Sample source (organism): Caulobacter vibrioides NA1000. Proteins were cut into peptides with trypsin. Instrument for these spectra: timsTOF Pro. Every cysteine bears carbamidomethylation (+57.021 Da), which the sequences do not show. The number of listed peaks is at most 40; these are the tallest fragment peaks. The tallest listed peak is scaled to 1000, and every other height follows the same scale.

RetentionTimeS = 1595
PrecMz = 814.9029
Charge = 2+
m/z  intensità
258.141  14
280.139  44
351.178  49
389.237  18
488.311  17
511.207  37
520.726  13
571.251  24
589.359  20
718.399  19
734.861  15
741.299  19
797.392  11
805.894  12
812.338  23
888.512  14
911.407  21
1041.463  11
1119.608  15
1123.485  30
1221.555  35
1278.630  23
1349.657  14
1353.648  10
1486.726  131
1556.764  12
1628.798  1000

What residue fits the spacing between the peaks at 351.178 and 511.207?
A gap of 160.029 fits cysteine (C) with carbamidomethylation, residue mass 160.031.

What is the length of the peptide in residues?
Residues: 15.

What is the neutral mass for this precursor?
Subtract 1.00728 from the m/z and multiply the result by 2: 1627.791 Da.

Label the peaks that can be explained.
y(2)-H2O 258.141, b(3) 280.139, b(4) 351.178, y(3) 389.237, y(4) 488.311, b(5) 511.207, b(10)++ 520.726, b(11)++ 571.251, y(5) 589.359, y(6) 718.399, y(13)-H2O++ 734.861, b(7) 741.299, parent-H2O++ 805.894, b(8) 812.338, y(8) 888.512, b(9) 911.407, b(11)-H2O 1123.485, y(11) 1278.630, y(12) 1349.657, b(13) 1353.648, y(13) 1486.726, parent 1628.798

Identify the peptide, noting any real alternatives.
AAHACTEAVETVIEK
Assignment confidence: 99%

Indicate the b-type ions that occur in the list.
b3, b4, b5, b7, b8, b9, b10, b11 and b13.

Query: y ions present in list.
y3, y4, y5, y6, y8, y11, y12 and y13.